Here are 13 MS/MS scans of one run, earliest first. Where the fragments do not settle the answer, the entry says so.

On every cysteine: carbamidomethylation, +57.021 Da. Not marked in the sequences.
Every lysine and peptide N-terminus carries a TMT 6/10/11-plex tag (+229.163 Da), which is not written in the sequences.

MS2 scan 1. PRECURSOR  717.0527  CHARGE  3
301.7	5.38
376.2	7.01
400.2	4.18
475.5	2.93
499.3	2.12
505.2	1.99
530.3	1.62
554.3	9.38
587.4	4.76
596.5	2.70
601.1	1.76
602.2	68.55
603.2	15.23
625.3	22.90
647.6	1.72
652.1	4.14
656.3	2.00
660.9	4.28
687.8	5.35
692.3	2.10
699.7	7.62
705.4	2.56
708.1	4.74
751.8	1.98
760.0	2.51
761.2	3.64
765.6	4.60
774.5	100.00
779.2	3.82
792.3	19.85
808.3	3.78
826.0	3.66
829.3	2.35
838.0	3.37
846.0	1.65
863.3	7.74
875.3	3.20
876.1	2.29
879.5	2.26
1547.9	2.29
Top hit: FSIDSPDSLENIPEK [secure, 99%]
Mods: only the fixed ones
Molecular formula: C90[13C]8H155N19[15N]2O32
Calculated mass: 2148.1356 Da
Cleavages seen: 7 of 14
Fragment assignments:
y3++	301.7
y1+	376.2
y2+	505.2
b9-H2O++	587.4
b9++	596.5
y3+	602.2
y3+ M+1	603.2
b10++	660.9
b4+	692.3
b5-H2O+	761.2
b12++	774.5
b5+	779.2
y5+	829.3
b12+	1547.9

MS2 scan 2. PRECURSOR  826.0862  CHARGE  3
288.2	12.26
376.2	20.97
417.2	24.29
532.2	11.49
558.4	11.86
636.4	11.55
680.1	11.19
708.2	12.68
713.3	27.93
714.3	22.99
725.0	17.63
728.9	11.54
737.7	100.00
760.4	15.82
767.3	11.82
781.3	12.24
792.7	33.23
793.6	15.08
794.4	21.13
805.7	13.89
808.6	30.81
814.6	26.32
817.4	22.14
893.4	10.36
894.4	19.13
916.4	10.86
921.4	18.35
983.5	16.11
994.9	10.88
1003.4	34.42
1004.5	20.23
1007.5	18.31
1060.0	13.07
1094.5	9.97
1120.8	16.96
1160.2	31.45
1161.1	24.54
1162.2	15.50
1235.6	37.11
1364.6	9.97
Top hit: ESGVGQTDWSGVEAGEFLK, carrying a sodium ion in place of a proton (+21.982 Da) at an undetermined site [uncertain, 40%]
Fragment assignments:
y1+	376.2
y3+	636.4
y11++	737.7
b13++	792.7
y6+	893.4
b16++	921.4
b17++	994.9
b8+	1003.4
b8+ M+1	1004.5
y18++	1060.0

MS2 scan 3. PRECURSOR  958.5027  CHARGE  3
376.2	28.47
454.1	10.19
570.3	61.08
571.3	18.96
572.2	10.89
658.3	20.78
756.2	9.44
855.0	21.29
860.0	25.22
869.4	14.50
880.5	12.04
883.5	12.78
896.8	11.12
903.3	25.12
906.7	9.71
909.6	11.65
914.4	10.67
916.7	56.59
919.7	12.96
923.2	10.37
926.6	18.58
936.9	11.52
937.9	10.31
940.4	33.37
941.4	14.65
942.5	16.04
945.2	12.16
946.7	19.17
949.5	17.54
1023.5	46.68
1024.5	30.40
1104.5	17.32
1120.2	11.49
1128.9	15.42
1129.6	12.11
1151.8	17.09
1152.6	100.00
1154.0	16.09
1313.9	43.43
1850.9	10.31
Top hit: CVDLSCNELSEVTLPENLPPK at M+1 [outside chance, 30%]; else CVDLSCN[+0.9840]ELSEVTLPENLPPK [outside chance, 30%]; else GLNGGVSQVANEMNHLPAHSQSLQR [outside chance, 15%]
Fragment assignments, taking the likeliest candidate:
y1+	376.2
y3+	570.3
y3+ M+1	571.3
b13-H2O++	860.0
b14-H2O++	916.7
y6+	926.6
y7+	1023.5
y7+ M+1	1024.5
b18++	1151.8

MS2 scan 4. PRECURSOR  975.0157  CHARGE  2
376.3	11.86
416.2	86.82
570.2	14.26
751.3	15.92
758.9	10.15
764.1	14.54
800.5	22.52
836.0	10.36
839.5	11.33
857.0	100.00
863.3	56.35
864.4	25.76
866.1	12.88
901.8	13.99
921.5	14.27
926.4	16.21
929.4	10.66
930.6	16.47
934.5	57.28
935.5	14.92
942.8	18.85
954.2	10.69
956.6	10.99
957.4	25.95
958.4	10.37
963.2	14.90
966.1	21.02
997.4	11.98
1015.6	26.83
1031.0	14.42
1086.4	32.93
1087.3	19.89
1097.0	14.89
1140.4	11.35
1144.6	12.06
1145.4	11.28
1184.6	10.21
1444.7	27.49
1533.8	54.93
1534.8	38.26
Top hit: WPGPPVAPDQLETLEA [probable, 90%]
Mods: only the fixed ones
Molecular formula: C87[13C]4H138N19[15N]O27
Calculated mass: 1948.0145 Da
Cleavages seen: 4 of 15
Protein match: Paladin (PALD1, Q9ULE6)
Taxon: Homo sapiens
Fragment assignments:
b1+	416.2
b3+	570.2
b6+	863.3
b6+ M+1	864.4
b7+	934.5
b7+ M+1	935.5
precursor-H2O++	966.1
y9-H2O+	997.4
y9+	1015.6
y10+	1086.4
y10+ M+1	1087.3
y15+	1533.8
y15+ M+1	1534.8

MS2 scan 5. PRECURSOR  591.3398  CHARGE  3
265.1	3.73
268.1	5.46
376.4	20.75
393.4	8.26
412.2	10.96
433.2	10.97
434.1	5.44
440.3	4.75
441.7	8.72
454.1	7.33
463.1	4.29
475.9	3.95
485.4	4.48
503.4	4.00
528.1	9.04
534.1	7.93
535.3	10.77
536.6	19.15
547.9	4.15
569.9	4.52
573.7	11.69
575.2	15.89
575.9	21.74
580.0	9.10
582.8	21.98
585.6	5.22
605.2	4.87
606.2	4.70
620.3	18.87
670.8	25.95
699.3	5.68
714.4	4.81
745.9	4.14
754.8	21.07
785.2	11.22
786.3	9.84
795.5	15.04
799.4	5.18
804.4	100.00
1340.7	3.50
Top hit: IIEEAPATIATPAVF [probable, 90%]
Mods: only the fixed ones
Molecular formula: C80[13C]4H135N16[15N]O24
Calculated mass: 1770.9970 Da
Cleavages seen: 9 of 14
Protein match: Acetyl-CoA carboxylase 1 (ACACA, Q13085)
Taxon: Homo sapiens
Fragment assignments:
y2+	265.1
b5++	393.4
y4+	433.2
b6++	441.7
b8++	528.1
y5+	534.1
b9-H2O++	575.2
y6+	605.2
b10++	620.3
b11++	670.8
b4+	714.4
b13++	754.8
b5+	785.2
b14++	804.4

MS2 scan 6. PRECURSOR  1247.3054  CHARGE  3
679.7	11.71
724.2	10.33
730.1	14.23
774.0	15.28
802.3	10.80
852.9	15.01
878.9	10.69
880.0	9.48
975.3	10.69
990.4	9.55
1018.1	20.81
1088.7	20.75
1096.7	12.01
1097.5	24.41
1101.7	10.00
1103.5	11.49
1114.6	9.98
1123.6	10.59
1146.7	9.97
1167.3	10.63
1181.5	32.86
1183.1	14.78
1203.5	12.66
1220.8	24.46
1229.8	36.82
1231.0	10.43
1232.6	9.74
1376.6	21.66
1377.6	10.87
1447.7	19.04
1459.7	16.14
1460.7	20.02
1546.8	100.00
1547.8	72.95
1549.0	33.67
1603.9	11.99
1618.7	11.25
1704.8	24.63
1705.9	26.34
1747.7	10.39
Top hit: LMEDGTVQSSVAVGTPDYISPEILQAMEDGK at M+1 [probable, 90%]
Mods: only the fixed ones
Molecular formula: C156[13C]8H266N36[15N]2O56S2
Calculated mass: 3737.8785 Da
Cleavages seen: 7 of 30
Protein match: Serine/threonine-protein kinase MRCK alpha (CDC42BPA, Q5VT25)
Taxon: Homo sapiens
Fragment assignments:
y12++ or b13++	774.0
b15++	852.9
b7+	975.3
y7-NH3+	990.4
y16++	1018.1
y18++ or b19++	1097.5
b8+	1103.5
y19++	1146.7
b11+	1376.6
b11+ M+1	1377.6
b12+	1447.7
y11+	1459.7
y12+ or b13+	1546.8
b14+	1603.9
b15+	1704.8
b15+ M+1	1705.9

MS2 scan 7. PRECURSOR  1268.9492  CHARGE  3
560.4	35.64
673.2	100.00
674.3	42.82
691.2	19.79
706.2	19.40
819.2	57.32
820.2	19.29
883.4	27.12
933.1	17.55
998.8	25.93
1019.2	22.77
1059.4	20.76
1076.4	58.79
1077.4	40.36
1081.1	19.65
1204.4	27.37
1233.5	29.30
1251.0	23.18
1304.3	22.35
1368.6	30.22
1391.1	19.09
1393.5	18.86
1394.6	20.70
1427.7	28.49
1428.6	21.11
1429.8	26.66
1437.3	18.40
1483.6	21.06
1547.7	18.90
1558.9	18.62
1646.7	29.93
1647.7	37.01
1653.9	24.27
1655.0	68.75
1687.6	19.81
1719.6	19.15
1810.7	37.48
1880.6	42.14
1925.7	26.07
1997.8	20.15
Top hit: CGILPISQESLLLGDVAYYDYQGSLEEQ[+0.9840]EER [uncertain, 60%]; else CGILPISQESLLLGDVAYYDYQ[+0.9840]GSLEEQEER [outside chance, 20%]
Localization is not certain.
Fragment assignments, taking the likeliest candidate:
b3+	560.4
b4+ or y5-H2O+	673.2
y5+	691.2
b6+	883.4
y7+	933.1
b17++	998.8
y9-H2O+	1059.4
y18++	1076.4
y11+	1368.6
b23++	1393.5
b11+	1427.7
b11+ M+1	1428.6
y12+	1483.6
y13+	1646.7
y13+ M+1	1647.7
b13+	1653.9
y15+	1880.6

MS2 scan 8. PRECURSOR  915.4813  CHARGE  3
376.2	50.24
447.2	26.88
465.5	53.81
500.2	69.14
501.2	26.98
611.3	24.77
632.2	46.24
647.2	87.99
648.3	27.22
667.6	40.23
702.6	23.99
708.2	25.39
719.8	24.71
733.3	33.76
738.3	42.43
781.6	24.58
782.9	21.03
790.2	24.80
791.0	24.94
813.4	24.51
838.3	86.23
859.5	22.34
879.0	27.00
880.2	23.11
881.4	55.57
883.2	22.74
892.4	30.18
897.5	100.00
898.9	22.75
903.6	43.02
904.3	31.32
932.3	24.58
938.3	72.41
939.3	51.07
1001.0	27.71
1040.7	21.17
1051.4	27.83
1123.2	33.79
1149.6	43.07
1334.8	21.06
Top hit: YAVAVGSLCALSASLLGSM[+15.9949]FPMPR at M+1 [probable, 90%]
Mods: oxidation on M19
Molecular formula: C119[13C]4H200N29[15N]O34S3
Calculated mass: 2742.4110 Da
Cleavages seen: 7 of 23
Protein match: High affinity cationic amino acid transporter 1 (SLC7A1, P30825)
Taxon: Homo sapiens
Fragment assignments:
y4+	500.2
y4+ M+1	501.2
b10++	611.3
y5+	647.2
y5+ M+1	648.3
b12-H2O++	702.6
b5+	733.3
b14-H2O++	781.6
b14++ or b6+	790.2
b7-H2O+	859.5
y7+	881.4
b16++	903.6
b17++	932.3
y8+	938.3
y8+ M+1	939.3
y9+	1051.4

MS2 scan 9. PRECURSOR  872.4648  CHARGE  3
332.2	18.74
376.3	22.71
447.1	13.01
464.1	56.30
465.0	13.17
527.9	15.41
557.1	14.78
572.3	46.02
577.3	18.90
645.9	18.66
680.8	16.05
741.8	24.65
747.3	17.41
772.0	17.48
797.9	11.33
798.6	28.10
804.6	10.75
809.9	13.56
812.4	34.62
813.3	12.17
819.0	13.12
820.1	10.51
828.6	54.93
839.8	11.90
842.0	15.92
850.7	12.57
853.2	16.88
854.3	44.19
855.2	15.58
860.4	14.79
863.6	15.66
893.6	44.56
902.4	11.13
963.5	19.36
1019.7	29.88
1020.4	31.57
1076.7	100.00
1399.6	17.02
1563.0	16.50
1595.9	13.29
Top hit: NENIDVEVVQLISNEILPYAN [uncertain, 60%]
Fragment assignments:
y4-NH3+	447.1
y4+	464.1
y4+ M+1	465.0
y5+	577.3
b11++	741.8
b12++	798.6
b13++	842.0
b15++	963.5
y9+	1020.4
b17++	1076.7
b12+	1595.9

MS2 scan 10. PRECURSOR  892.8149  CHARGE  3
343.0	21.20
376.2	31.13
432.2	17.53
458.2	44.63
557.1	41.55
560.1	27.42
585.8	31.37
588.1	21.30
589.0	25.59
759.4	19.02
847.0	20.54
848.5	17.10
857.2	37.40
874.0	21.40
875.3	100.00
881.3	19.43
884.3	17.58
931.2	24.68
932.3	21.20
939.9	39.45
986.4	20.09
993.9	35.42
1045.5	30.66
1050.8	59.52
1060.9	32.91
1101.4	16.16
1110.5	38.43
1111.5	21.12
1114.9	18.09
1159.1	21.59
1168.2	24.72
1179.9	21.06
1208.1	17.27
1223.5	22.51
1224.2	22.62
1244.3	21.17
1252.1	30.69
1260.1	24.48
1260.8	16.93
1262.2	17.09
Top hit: LDVLEGENAVLLVETLEAGVEGR plus a sodium ion in place of a proton (+21.982 Da), site not determined [uncertain, 40%]
Fragment assignments:
b1+	343.0
b2+	458.2
b3+	557.1
y6+	588.1
b12++	759.4
y9+	931.2
y18++	939.9
b17++	1045.5
y20++	1060.9
y21++	1110.5
b21++	1223.5
b22++	1252.1

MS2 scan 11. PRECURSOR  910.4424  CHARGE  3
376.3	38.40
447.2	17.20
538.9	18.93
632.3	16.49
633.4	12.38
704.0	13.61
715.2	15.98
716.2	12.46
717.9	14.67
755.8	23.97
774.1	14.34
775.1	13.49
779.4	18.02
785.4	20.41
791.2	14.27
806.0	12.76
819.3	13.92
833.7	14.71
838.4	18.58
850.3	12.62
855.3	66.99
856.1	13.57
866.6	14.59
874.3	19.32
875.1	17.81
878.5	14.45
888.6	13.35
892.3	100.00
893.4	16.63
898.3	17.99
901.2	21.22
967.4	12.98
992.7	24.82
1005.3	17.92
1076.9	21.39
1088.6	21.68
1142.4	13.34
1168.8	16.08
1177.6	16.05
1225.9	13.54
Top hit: SEMESVLAQLDNYGQQELADLF [uncertain, 60%]
Fragment assignments:
b12++	774.1
b13++	855.3
b6-H2O+	874.3
b6+	892.3
b6+ M+1	893.4
b7+	1005.3
b19++	1168.8
b20++	1225.9

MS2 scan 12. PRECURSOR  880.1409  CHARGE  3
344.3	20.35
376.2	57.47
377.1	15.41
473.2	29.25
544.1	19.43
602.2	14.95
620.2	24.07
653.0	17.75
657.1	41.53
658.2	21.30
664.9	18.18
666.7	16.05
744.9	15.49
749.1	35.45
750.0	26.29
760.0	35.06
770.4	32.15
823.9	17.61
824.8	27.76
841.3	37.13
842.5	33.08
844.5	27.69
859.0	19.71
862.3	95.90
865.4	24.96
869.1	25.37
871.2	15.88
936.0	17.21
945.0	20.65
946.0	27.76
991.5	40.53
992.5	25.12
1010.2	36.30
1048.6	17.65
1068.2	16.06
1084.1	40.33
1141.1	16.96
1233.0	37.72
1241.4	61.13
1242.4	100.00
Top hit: NEALIALLNEGEELEELMK + a sodium ion in place of a proton (+21.982 Da) (site open) [probable, 90%]
Protein match: Plastin-1 (PLS1, Q14651)
Taxon: Homo sapiens
Fragment assignments:
b1+	344.3
y1+	376.2
y1+ M+1	377.1
b2+	473.2
b3+	544.1
y3-H2O+	602.2
y3+	620.2
b4+	657.1
b4+ M+1	658.2
y9++	664.9
y4+	749.1
b12++	760.0
b5+	770.4
b13++	824.8
b6+	841.3
y6+ or y15++	991.5
b16++	1010.2

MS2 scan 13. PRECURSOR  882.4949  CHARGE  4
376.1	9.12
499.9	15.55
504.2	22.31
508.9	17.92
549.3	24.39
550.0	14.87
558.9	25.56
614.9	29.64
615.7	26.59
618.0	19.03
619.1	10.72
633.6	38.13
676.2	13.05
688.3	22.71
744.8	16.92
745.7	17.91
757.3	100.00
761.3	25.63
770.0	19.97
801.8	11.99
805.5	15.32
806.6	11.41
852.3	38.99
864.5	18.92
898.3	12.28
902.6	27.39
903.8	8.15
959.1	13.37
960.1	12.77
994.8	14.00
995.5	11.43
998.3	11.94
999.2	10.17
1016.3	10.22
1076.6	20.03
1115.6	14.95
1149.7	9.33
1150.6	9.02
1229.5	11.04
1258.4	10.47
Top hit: MLGSPVDSVLFYAITTLHNLLLHQEGAK at M+1 [probable, 90%]
Mods: only the fixed ones
Molecular formula: C156[13C]8H263N37[15N]2O44S
Calculated mass: 3524.9471 Da
Cleavages seen: 14 of 27
Protein match: Catenin beta-1 (CTNNB1, P35222)
Taxon: Homo sapiens
Fragment assignments:
y1+	376.1
y3+	504.2
y4+	633.6
y11++	744.8
y5+	761.3
y13++	852.3
y6+	898.3
y14++	902.6
y15++	959.1
y16++	994.8
b8+	1016.3
b9+	1115.6
y18++	1149.7
b21++	1258.4

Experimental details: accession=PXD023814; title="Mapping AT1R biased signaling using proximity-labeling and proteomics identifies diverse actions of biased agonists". The material is from Homo sapiens. Cleavage enzyme: trypsin. Fragmentation was carried out by CID. Fragments were measured at unit resolution, so match them within 0.5 m/z.